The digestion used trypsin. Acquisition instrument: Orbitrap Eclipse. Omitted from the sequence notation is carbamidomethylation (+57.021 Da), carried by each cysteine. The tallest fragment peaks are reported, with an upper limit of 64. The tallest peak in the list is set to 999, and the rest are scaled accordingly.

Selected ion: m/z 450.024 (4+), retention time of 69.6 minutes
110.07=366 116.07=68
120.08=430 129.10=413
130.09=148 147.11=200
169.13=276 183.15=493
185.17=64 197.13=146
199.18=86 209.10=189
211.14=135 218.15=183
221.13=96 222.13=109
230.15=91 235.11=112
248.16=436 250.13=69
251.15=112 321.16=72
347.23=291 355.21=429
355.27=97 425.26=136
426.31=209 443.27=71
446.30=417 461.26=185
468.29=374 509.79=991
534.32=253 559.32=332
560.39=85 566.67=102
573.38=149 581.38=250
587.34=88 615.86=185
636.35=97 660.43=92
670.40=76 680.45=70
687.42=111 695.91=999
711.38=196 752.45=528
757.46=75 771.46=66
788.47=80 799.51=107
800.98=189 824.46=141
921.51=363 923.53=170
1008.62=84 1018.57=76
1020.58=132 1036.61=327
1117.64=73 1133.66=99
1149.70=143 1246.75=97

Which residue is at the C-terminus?
Lysine, symbol K.

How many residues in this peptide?
A total of 17 residues.

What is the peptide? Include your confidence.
{"VPPIGLRPATDVLIHAK": 0.99}

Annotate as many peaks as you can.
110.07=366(immonium H) 116.07=68(?)
120.08=430(?) 129.10=413(y1-H2O)
130.09=148(y1-NH3) 147.11=200(y1)
169.13=276(a2) 183.15=493(?)
185.17=64(?) 197.13=146(b2)
199.18=86(?) 209.10=189(?)
211.14=135(?) 218.15=183(y2)
221.13=96(?) 222.13=109(?)
230.15=91(?) 235.11=112(?)
248.16=436(?) 250.13=69(?)
251.15=112(?) 321.16=72(?)
347.23=291(?) 355.21=429(y3)
355.27=97(?) 425.26=136(y16(4+))
426.31=209(?) 443.27=71(?)
446.30=417(?) 461.26=185(?)
468.29=374(y4) 509.79=991(?)
534.32=253(y15(3+)) 559.32=332(b11(2+))
560.39=85(?) 566.67=102(y16(3+))
573.38=149(?) 581.38=250(y5)
587.34=88(?) 615.86=185(?)
636.35=97(?) 660.43=92(?)
670.40=76(?) 680.45=70(y6)
687.42=111(?) 695.91=999(y13(2+))
711.38=196(?) 752.45=528(y14(2+))
757.46=75(?) 771.46=66(?)
788.47=80(?) 799.51=107(?)
800.98=189(y15(2+)) 824.46=141(?)
921.51=363(?) 923.53=170(?)
1008.62=84(?) 1018.57=76(?)
1020.58=132(?) 1036.61=327(?)
1117.64=73(b11) 1133.66=99(?)
1149.70=143(?) 1246.75=97(?)
Likely also present: KLIAFNTLVVTK (3+), giving 248.16 (y2), 347.23 (y3), 355.27 (b3), 426.31 (b4), 446.30 (y4), 573.38 (b5), 660.43 (y6), 687.42 (b6), 788.47 (b7)